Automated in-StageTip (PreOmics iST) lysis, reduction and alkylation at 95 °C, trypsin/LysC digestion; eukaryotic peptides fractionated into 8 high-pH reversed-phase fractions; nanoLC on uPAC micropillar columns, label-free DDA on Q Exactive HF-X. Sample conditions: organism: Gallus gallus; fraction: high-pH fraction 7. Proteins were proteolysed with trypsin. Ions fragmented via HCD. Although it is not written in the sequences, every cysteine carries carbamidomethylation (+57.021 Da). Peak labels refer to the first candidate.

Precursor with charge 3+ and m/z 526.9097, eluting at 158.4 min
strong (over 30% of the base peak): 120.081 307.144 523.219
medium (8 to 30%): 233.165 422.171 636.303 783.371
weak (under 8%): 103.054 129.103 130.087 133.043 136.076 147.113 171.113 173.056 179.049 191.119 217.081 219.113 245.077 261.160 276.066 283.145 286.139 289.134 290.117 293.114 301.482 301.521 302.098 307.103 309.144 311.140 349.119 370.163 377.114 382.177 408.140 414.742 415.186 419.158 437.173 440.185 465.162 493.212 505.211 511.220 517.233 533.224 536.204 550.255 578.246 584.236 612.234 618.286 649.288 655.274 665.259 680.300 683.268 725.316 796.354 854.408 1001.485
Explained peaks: 120.081 is imm. F, 523.219 is y4, 307.144 is y2, 636.303 is y5, 783.371 is y6, 422.171 is y3, 233.165 is FI-CO internal, 854.408 is y7, 578.246 is b5, 136.076 is imm. Y, 465.162 is GDEY internal, 133.043 is imm. C(cam), 302.098 is GDE internal, 191.119 is FA-CO internal, 293.114 is EY internal, 219.113 is FA internal, 550.255 is a5, 129.103 is y1-H2O, 173.056 is GD internal, 377.114 is TDC internal, 286.139 is b3, 261.160 is FI internal, 796.354 is b7, 289.134 is y2-H2O, 415.186 is b4, 147.113 is y1, 725.316 is b6, 408.140 is DEY internal, 245.077 is DE internal, 505.211 is y4-H2O, 440.185 is EYF internal, 130.087 is y1-NH3, 311.140 is YF internal, 276.066 is DC internal, 290.117 is y2-NH3, 382.177 is YFA internal, 217.081 is TD internal, 618.286 is y5-H2O, 283.145 is YF-CO internal, 511.220 is EYFA internal, 171.113 is b2, 1001.485 is y8
Likeliest peptide: IGDEYFAFITDCK, 99%
Mods: only the fixed ones; Precursor error: +0.0 ppm; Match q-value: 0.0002; Protein: T-complex protein 1 subunit gamma (CCT3, A0A8V1ACX6); Protein's organism: Gallus gallus; Observed mass: 1577.707 Da